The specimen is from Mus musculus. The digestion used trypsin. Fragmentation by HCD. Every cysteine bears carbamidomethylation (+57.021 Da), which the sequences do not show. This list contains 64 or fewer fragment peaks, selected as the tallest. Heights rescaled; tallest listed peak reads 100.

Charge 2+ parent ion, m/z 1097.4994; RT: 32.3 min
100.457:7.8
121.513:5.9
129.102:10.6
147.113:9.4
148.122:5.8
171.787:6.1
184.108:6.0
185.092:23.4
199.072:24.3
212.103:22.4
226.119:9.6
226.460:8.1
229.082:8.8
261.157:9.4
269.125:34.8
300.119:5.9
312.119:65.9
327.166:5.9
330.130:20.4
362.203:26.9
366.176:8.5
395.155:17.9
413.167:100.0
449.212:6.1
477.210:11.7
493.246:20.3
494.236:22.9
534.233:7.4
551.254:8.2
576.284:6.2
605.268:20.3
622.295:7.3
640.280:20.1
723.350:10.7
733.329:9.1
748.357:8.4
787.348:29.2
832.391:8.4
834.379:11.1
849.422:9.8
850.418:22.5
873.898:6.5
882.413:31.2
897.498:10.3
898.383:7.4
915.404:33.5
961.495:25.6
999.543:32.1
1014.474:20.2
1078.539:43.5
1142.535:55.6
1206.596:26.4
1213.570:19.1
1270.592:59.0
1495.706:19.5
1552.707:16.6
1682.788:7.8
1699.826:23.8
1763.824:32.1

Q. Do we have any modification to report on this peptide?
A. Yes, it is modified: acetylation on the N-terminus and oxidation on M17.

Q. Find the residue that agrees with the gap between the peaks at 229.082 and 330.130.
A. The residue mass of threonine (T) is 101.048, which matches the gap of 101.048.

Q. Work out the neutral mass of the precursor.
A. Computed: 2192.984 Da. Method: (m/z − 1.00728) × 2.

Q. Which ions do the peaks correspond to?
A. y1 +K (147.113) | y2 +N (261.157) | y3 +T (362.203) | y4 +M (493.246) | y5 +M(+15.99) (640.280) | y6 +F (787.348) | y7 +Q (915.404) | y8 +V (1014.474) | y10 +GA (1142.535) | y11 +A (1213.570) | y12 +G (1270.592) | y14 +PQ (1495.706) | y14++ (748.357) | y17 +PNG (1763.824) | y17++ (882.413) | b2 +(+42.01)-AD (229.082) | b3 +T (330.130) | y1-H2O (129.102) | y5-CH4SO (576.284) | y6-CH4SO (723.350) | y7-NH3 (898.383) | y10-CH4SO (1078.539) | y12-CH4SO (1206.596) | y17-CH4SO (1699.826) | y17-CH4SO++ (850.418) | y17-NH3++ (873.898) | b3-H2O (312.119) | b4-H2O (413.167) | int. PN-CO (184.108) | int. PN (212.103) | int. PQ (226.119) | int. PNG (269.125) | int. PNGP (366.176) | int. PNGPQ (494.236) | int. PNGPQG (551.254)

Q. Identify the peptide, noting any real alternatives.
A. (+42.01)-ADTTPNGPQGAGAVQFM(+15.99)MTNK (prob. 95%)